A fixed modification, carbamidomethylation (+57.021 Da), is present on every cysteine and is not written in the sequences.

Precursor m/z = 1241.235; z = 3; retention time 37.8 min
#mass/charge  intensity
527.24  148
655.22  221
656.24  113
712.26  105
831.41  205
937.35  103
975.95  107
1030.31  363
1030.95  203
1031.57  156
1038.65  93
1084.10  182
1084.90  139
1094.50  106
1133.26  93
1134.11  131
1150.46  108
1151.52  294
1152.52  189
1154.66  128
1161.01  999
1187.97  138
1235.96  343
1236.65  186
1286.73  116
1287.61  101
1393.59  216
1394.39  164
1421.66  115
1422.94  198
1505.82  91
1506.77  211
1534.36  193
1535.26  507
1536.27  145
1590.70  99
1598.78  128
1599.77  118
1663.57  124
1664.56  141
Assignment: AGDP[+15.9949]GLQGPAGP[+15.9949]P[+15.9949]GEKGEPGEDGPSGPDGPP[+15.9949]GPQGLAGQR
Estimated confidence: speculative, 15%
Alternative assignments: AGDP[+15.9949]GLQGPAGPP[+15.9949]GEKGEP[+15.9949]GEDGPSGPDGPP[+15.9949]GPQGLAGQR [speculative, 15%]
Neutral mass: 3720.683 Da
Assignments (top candidate): b6 (527.24); b7 (655.22); b7+i (656.24); b8 (712.26); b11 (937.35); y22^2 (1030.31); b22^2 (1031.57); y23^2 (1094.50); y12 (1150.46); b28^2 (1286.73); y29^2 (1393.59); y30^2 (1421.66); y32^2 (1505.82); y16 (1506.77); y33^2 (1534.36); b18 (1663.57); b18+i (1664.56)

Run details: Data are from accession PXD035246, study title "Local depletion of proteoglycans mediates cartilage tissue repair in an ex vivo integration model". Sampled organism(s): Sus scrofa domesticus. Sample details: material: articular cartilage explant; medium: SILAC DMEM with 10% dialyzed FBS, heavy arginine and lysine. The proteins were cleaved with trypsin. The peptide ions were fragmented by HCD; the mass spectrometer was Orbitrap Fusion Lumos. Low-resolution MS/MS; allow 0.5 m/z on fragment masses.